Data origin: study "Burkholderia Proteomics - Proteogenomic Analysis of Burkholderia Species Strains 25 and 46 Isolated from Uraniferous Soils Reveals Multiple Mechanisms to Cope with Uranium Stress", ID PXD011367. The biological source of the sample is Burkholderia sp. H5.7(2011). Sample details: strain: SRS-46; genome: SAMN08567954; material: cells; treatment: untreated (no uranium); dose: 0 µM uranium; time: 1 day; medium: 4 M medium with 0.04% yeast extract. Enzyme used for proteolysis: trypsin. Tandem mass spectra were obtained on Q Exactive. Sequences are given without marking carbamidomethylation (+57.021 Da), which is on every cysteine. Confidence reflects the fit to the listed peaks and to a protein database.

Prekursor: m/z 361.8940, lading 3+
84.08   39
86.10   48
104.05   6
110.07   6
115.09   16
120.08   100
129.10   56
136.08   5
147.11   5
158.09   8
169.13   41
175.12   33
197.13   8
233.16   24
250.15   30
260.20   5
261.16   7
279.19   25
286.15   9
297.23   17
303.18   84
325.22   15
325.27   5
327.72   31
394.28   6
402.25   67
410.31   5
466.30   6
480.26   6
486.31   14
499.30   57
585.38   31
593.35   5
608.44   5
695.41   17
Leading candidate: FLKPVPVGAR, almost certain
Modified residues: none
Chemical formula: C52H86N14O11
Share of listed intensity explained: 75%
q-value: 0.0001
Identified fragments: 175.12 [y1], 303.18 [y3], 402.25 [y4], 499.30 [y5], 250.15 [y5++], 695.41 [y7], 261.16 [b2], 486.31 [b4], 585.38 [b5], 158.09 [y1-NH3], 286.15 [y3-NH3], 233.16 [a2], 169.13 [int(PV-CO)], 197.13 [int(PV)], 325.22 [int(KPV)], 84.08 [imm. K-NH3], 86.10 [imm. L/I], 120.08 [imm. F]